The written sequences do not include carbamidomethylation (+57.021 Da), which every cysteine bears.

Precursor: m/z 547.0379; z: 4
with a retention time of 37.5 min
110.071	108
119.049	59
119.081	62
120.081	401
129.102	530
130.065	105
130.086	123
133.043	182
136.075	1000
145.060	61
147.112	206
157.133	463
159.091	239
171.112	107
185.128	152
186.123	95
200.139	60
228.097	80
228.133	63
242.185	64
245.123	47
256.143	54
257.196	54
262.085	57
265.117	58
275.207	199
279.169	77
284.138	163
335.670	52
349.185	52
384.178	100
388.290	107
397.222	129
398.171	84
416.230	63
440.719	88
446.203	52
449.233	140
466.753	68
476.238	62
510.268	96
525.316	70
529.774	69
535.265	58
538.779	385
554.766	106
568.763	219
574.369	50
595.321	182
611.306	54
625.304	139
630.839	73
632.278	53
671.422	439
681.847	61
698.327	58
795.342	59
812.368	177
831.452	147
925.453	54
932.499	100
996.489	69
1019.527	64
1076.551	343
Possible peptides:
1. YGKWYNLAIGSTCPWLKK [99%]
Elemental formula: C104H153N25O25S
Calculated monoisotopic mass: 2184.1190 Da
Precursor mass error: +1.6 ppm
Share of listed intensity explained: 76%
Bonds covered: 15 of 17
Source protein: Protein AMBP (AMBP, P02760)
Order not shown by the fragments: Y1-K3
Labelled peaks: 129.10 [y1-18], 130.09 [y1-17], 133.04 [imm. C(cam)], 136.08 [imm. Y], 145.06 [internal GS], 147.11 [y1], 157.13 [internal LA-28], 159.09 [imm. W], 171.11 [internal IG], 185.13 [internal LA], 186.12 [internal GK], 200.14 [internal NL-28], 228.13 [internal NL], 242.19 [internal LK], 256.14 [internal PW-28], 257.20 [y2-18], 262.09 [internal TC], 275.21 [y2], 284.14 [internal PW], 349.19 [b3], 388.29 [y3], 397.22 [internal PWL], 398.17 [b6-17(2+)], 416.23 [y6(2+)], 466.75 [y7(2+)], 510.27 [y8(2+)], 525.32 [internal PWLK], 529.77 [y9-18(2+)], 535.27 [b4], 538.78 [y9(2+)], 574.37 [y4], 595.32 [y10(2+)], 630.84 [y11(2+)], 671.42 [y5], 698.33 [b5], 795.34 [b6-17], 812.37 [b6], 831.45 [y6], 925.45 [b7], 932.50 [y7], 996.49 [b8], 1019.53 [y8], 1076.55 [y9]

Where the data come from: Derived from Homo sapiens. Experimental condition: material: urine; clinical group: healthy; extract: protein fraction (ultrafiltration retentate, digested); fraction: fraction 7-9; method: LC-MS/MS, Q Exactive. Which fragmentation method? HCD.